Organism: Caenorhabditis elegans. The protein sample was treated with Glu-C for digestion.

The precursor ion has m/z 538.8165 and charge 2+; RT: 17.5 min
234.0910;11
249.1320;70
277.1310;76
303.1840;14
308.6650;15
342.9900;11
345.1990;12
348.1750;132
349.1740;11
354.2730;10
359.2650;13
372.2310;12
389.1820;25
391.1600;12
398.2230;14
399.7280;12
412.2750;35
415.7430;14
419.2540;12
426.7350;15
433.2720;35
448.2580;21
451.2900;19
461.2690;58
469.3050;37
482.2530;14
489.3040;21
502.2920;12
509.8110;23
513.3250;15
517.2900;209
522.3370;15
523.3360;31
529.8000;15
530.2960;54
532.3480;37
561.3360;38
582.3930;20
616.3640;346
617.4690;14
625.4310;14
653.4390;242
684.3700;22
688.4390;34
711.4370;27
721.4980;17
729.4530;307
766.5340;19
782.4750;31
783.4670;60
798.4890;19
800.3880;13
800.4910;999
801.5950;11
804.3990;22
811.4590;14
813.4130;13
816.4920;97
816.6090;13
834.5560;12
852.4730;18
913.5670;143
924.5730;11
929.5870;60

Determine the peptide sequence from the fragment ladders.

The precursor m/z of 538.8165 at charge 2+ translates to a neutral mass of 1075.618 Da.

y series, C-terminal end first, starting from the mass of water plus a proton (19.018):
y 517.2900: +498.2722 = residues not identified by this step
y 616.3640: +99.0740 = V
y 729.4530: +113.0890 = L/I
y 800.4910: +71.0380 = A
y 913.5670: +113.0760 = L/I
Last y ion to MH+: 163.06 = Y

From a start of one proton (1.007), the b ions read from the N-terminal end:
b 461.2690: +460.2617 = residues not identified by this step
b 688.4390: +227.1700 = a gap (could be K + V, in either order)
b 816.4920: +128.0530 = Q
b 929.5870: +113.0950 = L/I
MH+ - H2O - last b ion: 129.03 = E

Joining the ladders at b 688.4390 and y 517.2900: 128.10 = K

Peptide match YLALVKQLE; calc. mass 1075.628 Da. These steps cannot tell L from I.

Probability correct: 0.99
Peak assignments: 461.2690: b4, 517.2900: y4, 616.3640: y5, 688.4390: b6, 711.4370: y6-H2O, 729.4530: y6, 782.4750: y7-H2O, 783.4670: y7-NH3, 798.4890: b7-H2O, 800.4910: y7, 816.4920: b7, 913.5670: y8, 929.5870: b8